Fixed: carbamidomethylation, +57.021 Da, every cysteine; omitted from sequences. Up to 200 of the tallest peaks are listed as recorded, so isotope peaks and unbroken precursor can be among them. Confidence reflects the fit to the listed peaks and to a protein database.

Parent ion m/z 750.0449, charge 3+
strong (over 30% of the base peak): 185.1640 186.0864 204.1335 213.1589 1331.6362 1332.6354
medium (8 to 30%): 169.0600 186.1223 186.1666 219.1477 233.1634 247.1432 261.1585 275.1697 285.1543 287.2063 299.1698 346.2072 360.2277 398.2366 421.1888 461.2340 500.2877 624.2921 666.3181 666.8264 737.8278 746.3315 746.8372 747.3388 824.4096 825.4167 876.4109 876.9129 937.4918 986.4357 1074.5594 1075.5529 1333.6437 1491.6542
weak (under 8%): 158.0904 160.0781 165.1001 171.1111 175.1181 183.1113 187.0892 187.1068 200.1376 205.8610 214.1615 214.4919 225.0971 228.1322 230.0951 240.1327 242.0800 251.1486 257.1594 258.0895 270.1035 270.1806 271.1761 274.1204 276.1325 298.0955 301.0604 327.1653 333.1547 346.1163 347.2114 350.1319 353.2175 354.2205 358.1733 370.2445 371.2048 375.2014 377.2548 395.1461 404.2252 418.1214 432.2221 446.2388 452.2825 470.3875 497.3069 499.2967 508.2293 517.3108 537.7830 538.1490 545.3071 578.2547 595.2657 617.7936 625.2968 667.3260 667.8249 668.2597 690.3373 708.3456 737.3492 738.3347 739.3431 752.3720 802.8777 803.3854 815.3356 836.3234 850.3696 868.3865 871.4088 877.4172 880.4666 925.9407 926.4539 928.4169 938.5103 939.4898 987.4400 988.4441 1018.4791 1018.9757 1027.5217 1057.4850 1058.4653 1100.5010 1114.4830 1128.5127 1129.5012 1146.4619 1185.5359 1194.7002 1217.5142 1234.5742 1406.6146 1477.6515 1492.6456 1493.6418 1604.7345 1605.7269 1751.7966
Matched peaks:
158.0904 internal GQ-CO
171.1111 internal LG
185.1640 a2
186.0864 internal GQ
186.1223 y2-H2O
186.1666 a2 isotope
187.0892 internal GQ isotope
187.1068 y2-NH3
200.1376 internal QV-CO
204.1335 y2
213.1589 b2
214.1615 b2 isotope
219.1477 internal VF-CO
228.1322 internal QV
230.0951 internal CP-CO
233.1634 internal FL-CO
247.1432 internal VF
251.1486 internal HL
257.1594 y3-H2O
258.0895 internal CP
261.1585 internal FL
270.1806 b3
274.1204 internal LC
275.1697 y3
285.1543 internal GQV
298.0955 internal CH
299.1698 internal LGQ
346.2072 y4
347.2114 y4 isotope
350.1319 internal YDA
360.2277 internal VFL
370.2445 a4
375.2014 internal QVF
395.1461 internal PCH
398.2366 b4
418.1214 internal CPC
421.1888 internal FLC
432.2221 internal GQVF
461.2340 y5
497.3069 b5
508.2293 internal PCHL
537.7830 y10++
595.2657 internal PCHLS
617.7936 y11++
624.2921 y6
625.2968 y6 isotope
666.3181 y12++
708.3456 internal PCHLSI
737.8278 y13-NH3++
738.3347 y13-NH3++ isotope
746.3315 y13++
746.8372 y13++ isotope
747.3388 y13++ 2nd isotope
802.8777 y14++
803.3854 y14++ isotope
824.4096 y8
825.4167 y8 isotope
876.4109 y15++
876.9129 y15++ isotope
877.4172 y15++ 2nd isotope
925.9407 y16++
937.4918 y9
1018.4791 y18++
1018.9757 y18++ isotope
1074.5594 y10
1234.5742 y11
1331.6362 y12
1332.6354 y12 isotope
1333.6437 y12 2nd isotope
1491.6542 y13
1492.6456 y13 isotope
1493.6418 y13 2nd isotope
1604.7345 y14
1605.7269 y14 isotope
1751.7966 y15
Interpretation: VLGQVFLCPCHLSIYDAAGK
Estimated probability: 99%
Mods: only the fixed ones
Elemental formula: C101H158N26O28S2
Theoretical neutral mass: 2247.1180 Da
Mass error: -2.3 ppm
Bonds covered: 16 of 19
Protein's organism: Nitrospira moscoviensis
Order not shown by the fragments: V1-L2, S13-I14, G19-K20

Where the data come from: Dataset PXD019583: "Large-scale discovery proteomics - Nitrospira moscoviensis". The specimen is from Nitrospira moscoviensis. The proteins had been digested by trypsin. Measured on Q Exactive.